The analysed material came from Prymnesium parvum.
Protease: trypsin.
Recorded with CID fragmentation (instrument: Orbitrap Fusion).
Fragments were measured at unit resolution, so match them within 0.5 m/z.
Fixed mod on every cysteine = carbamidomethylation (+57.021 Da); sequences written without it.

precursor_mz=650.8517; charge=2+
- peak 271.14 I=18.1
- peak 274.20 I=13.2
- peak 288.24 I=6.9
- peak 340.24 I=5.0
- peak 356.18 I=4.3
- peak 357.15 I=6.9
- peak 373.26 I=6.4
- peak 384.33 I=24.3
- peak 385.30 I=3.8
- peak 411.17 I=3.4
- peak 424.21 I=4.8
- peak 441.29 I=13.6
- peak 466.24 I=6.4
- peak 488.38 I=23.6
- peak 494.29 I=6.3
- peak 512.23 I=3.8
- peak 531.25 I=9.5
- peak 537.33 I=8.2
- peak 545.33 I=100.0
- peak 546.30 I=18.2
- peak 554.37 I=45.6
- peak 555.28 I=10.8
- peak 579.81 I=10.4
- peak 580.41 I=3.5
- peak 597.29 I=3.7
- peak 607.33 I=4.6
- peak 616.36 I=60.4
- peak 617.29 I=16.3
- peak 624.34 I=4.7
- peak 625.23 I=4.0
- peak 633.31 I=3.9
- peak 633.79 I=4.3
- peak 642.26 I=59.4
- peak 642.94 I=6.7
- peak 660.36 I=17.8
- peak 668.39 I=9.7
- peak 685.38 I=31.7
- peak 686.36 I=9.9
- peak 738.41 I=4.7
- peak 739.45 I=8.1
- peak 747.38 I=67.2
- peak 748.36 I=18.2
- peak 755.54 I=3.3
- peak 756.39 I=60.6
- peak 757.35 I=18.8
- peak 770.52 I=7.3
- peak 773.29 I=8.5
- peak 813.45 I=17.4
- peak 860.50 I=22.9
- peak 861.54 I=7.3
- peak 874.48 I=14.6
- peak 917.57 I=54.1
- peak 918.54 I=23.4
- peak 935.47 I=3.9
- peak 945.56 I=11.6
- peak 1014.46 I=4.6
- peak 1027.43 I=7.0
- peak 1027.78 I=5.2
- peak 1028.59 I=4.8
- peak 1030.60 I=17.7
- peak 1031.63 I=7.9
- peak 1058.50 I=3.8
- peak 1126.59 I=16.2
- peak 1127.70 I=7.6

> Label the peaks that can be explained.
274.20 -> y2; 373.26 -> y3; 488.38 -> y4; 545.33 -> y5; 616.36 -> y6; 747.38 -> y7; 860.50 -> y8; 917.57 -> y9; 1030.60 -> y10; 579.81 -> y11++; 271.14 -> b3; 384.33 -> b4; 441.29 -> b5; 554.37 -> b6; 685.38 -> b7; 756.39 -> b8; 813.45 -> b9; 1027.43 -> b11; 1126.59 -> b12; 424.21 -> b5-NH3; 537.33 -> b6-NH3; 668.39 -> b7-NH3; 738.41 -> b8-H2O; 739.45 -> b8-NH3; 642.26 -> precursor-H2O++; 385.30 -> b4 iso1; 546.30 -> y5 iso1; 555.28 -> b6 iso1; 617.29 -> y6 iso1; 686.36 -> b7 iso1; 748.36 -> y7 iso1; 757.35 -> b8 iso1; 861.54 -> y8 iso1; 918.54 -> y9 iso1; 1031.63 -> y10 iso1; 1127.70 -> b12 iso1

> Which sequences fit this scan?
AAQLGLMAGDVVR
ID confidence: confident, 99%

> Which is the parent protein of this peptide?
Vesicle-fusing ATPase (AB1Y20_005178, A0AB34J5U5), residues 129 to 141.

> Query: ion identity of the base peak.
The identity of the m/z 545.33 peak is y5: the last 5 residues (GDVVR), charge 1+.

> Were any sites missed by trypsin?
No.